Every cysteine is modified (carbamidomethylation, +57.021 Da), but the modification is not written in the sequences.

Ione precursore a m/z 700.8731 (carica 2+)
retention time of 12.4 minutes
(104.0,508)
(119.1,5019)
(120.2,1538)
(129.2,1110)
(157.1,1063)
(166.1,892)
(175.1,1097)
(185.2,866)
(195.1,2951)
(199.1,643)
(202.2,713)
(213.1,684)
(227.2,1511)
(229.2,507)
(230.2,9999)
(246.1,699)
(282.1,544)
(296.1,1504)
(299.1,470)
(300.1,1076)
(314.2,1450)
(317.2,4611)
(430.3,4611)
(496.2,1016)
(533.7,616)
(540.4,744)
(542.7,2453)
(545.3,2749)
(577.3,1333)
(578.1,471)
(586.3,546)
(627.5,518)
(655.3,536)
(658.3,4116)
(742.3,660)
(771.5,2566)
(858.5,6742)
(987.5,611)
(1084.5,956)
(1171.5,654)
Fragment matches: [(175.1, "y1"), (246.1, "y2"), (430.3, "y4"), (545.3, "y5"), (658.3, "y6"), (771.5, "y7"), (858.5, "y8"), (987.5, "y9"), (542.7, "y10++"), (1171.5, "y11"), (586.3, "y11++"), (230.2, "b2"), (157.1, "y1-H2O"), (229.2, "y2-NH3"), (577.3, "y11-H2O++"), (213.1, "b2-NH3"), (300.1, "b3-NH3"), (202.2, "a2"), (317.2, "y3 or b3"), (1084.5, "b10 or y10")]
Possible peptides: {"TQSPESLLDIAAR": 0.99}
Modifications: none | Calculated mass: 1399.7307 Da | Precursor mass error: +0.7 ppm | Observed mass: 1399.732 Da | Residues whose order the peaks leave open: T1-Q2, I10-A11

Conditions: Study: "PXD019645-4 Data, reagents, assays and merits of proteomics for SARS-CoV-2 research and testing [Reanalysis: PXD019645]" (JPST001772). The sample was digested using trypsin. Instrument: Orbitrap Fusion Lumos. MS2 resolution: low (0.5 m/z tolerance).